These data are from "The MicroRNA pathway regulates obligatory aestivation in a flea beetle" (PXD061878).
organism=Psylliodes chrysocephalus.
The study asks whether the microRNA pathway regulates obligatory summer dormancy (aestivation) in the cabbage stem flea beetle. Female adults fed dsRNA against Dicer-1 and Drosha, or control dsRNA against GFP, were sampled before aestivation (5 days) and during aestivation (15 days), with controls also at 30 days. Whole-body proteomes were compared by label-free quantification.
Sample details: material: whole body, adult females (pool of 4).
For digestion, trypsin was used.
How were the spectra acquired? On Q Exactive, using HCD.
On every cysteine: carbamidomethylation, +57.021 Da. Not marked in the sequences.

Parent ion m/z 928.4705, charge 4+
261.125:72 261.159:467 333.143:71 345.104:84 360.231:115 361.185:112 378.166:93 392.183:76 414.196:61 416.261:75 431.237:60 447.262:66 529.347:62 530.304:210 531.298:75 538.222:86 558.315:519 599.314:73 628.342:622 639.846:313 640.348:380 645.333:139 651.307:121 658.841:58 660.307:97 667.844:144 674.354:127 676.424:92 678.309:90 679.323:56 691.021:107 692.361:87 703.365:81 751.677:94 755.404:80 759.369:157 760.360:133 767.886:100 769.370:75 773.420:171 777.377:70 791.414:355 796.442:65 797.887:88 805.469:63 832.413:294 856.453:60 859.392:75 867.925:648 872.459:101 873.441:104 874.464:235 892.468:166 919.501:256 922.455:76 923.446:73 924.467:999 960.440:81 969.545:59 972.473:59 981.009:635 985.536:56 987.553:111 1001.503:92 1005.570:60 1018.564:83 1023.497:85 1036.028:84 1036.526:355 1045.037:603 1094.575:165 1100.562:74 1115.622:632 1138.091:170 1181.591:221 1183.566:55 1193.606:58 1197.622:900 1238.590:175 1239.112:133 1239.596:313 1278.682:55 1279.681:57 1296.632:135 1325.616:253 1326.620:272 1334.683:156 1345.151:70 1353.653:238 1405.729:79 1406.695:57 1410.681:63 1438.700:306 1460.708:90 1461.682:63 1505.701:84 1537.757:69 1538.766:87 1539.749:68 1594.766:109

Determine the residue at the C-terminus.
R = arginine.

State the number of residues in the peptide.
Number of residues: 35.

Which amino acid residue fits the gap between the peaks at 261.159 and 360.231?
A difference of 99.072 is observed; it matches valine (V), residue mass 99.068.

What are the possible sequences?
IFVSSGTVTINDDSSVQILAEEAHPVENLDVNAAR - 0.99

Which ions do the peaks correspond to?
431.24 y4 | 530.30 y5 | 645.33 y6 | 872.46 y8 | 1001.50 y9 | 1100.56 y10 | 1197.62 y11 | 599.31 y11++ | 1334.68 y12 | 667.84 y12++ | 1405.73 y13 | 703.37 y13++ | 767.89 y14++ | 832.41 y15++ | 867.93 y16++ | 924.47 y17++ | 981.01 y18++ | 1045.04 y19++ | 1094.58 y20++ | 1138.09 y21++ | 1181.59 y22++ | 1239.11 y23++ | 1296.63 y24++ | 1353.65 y25++ | 1460.71 y27++ | 261.16 b2 | 360.23 b3 | 447.26 b4 | 692.36 b7 | 892.47 b9 | 1005.57 b10 | 658.84 y12-H2O++ | 759.37 y14-NH3++ | 1036.03 y19-H2O++ | 1036.53 y19-NH3++ | 1345.15 y25-NH3++ | 674.35 b7-H2O | 773.42 b8-H2O | 874.46 b9-H2O | 987.55 b10-H2O | 1505.70 b15-H2O | 333.14 int SSGT | 345.10 int NDD

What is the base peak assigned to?
That peak, m/z 924.467, is y17++: the last 17 residues (LAEEAHPVENLDVNAAR), charge 2+.

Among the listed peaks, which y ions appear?
y4, y5, y6, y8, y9, y10, y11, y12, y13, y14, y15, y16, y17, y18, y19, y20, y21, y22, y23, y24, y25 and y27.

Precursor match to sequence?
The theoretical value, m/z 928.4682, yields a relative error of +2.5 ppm.

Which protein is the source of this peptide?
ATP synthase F(1) complex subunit delta, mitochondrial (PSYICH_LOCUS3320, A0A9P0CQA7), residues 87 to 121.